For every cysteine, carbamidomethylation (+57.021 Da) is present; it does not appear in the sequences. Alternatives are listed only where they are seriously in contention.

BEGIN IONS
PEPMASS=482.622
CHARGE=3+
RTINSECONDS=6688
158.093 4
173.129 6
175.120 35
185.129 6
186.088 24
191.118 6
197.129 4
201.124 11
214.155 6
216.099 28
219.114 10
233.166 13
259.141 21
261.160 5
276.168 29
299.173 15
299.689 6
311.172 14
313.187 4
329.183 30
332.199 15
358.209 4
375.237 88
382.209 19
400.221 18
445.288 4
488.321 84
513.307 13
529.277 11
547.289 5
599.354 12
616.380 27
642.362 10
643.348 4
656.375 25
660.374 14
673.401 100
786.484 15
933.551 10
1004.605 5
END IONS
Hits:
* ISQLAFLGQIVTR, 0.99
Formula: C66H112N18O18 | Calculated monoisotopic mass: 1444.8402 Da | Matched intensity: 93% | Bond coverage: 10 of 12 | Precursor neutral mass: 1444.844 Da | Order not fixed by the main ion series: I1-S2, L4-A5
Peak annotations: 158.093 (y1-NH3), 173.129 (a2), 175.120 (y1), 185.129 (LA internal), 186.088 (GQ internal), 191.118 (AF-CO internal), 201.124 (b2), 216.099 (SQ internal), 219.114 (AF internal), 233.166 (FL-CO internal), 259.141 (y2-NH3), 261.160 (FL internal), 276.168 (y2), 299.173 (LGQ internal), 299.689 (y5-H2O++), 311.172 (b3-H2O), 313.187 (QLA internal), 329.183 (b3), 332.199 (LAF internal), 358.209 (y3-NH3), 375.237 (y3), 400.221 (SQLA internal), 488.321 (y4), 513.307 (b5), 599.354 (y5-NH3), 616.380 (y5), 642.362 (b6-H2O), 643.348 (b6-NH3), 656.375 (y6-NH3), 660.374 (b6), 673.401 (y6), 786.484 (y7), 933.551 (y8)

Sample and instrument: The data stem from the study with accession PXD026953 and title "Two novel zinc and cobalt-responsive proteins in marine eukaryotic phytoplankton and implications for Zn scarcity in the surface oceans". Sample details: organism: Thalassiosira pseudonana; strain: CCMP1335; material: whole cells; treatment: cobalt added (no zinc); time: log phase; medium: EDTA-buffered trace metal seawater medium. The protease here was trypsin. Measured on Q Exactive.